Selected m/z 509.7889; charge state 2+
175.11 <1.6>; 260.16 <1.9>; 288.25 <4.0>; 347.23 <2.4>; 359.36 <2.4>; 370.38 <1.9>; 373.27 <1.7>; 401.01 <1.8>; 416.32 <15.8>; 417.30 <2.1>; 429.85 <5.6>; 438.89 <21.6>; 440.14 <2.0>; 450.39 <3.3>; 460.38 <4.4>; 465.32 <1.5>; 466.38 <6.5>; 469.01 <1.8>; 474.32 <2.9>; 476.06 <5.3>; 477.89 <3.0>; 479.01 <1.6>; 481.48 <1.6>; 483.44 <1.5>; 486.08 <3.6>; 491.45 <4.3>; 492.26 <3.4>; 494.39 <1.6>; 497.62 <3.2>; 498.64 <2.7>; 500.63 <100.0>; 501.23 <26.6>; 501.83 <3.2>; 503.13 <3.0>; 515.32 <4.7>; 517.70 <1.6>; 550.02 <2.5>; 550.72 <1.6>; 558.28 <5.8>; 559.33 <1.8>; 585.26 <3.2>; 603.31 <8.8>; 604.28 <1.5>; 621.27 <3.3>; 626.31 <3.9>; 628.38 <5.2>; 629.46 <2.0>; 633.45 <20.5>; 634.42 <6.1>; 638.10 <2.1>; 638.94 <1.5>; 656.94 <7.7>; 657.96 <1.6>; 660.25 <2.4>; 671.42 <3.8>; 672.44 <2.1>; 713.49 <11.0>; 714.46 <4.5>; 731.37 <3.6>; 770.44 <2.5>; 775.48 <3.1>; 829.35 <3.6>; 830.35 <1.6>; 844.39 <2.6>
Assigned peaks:
175.11 y1
288.25 y2
359.36 y3
416.32 y4
515.32 y5
628.38 y6
775.48 y7
438.89 y8^2+
603.31 b6
660.25 b7
731.37 b8
844.39 b9
585.26 b6-H2O
713.49 b8-H2O
500.63 parent-H2O^2+
417.30 y4 isotope
604.28 b6 isotope
629.46 y6 isotope
714.46 b8-H2O isotope
Best match: AATM[+15.9949]LVGALR (prob. 99%)
Mods: oxidation on M4 | Elemental formula: C43H79N13O13S | Monoisotopic mass: 1017.5641 Da | Matched intensity: 53% | Bond coverage: 8 of 9 | Neutral mass: 1017.563 Da | Residues the ladder does not order: none

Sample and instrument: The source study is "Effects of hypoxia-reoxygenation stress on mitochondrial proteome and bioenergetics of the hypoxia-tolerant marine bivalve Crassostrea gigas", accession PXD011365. The sample under study is from Magallana gigas. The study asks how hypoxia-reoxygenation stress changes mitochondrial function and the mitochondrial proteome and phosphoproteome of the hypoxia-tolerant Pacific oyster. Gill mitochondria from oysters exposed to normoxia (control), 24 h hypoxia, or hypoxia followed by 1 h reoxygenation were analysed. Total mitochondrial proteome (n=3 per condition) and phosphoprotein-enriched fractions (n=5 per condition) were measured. The digesting enzyme was trypsin. MS2 resolution: low (0.5 m/z tolerance).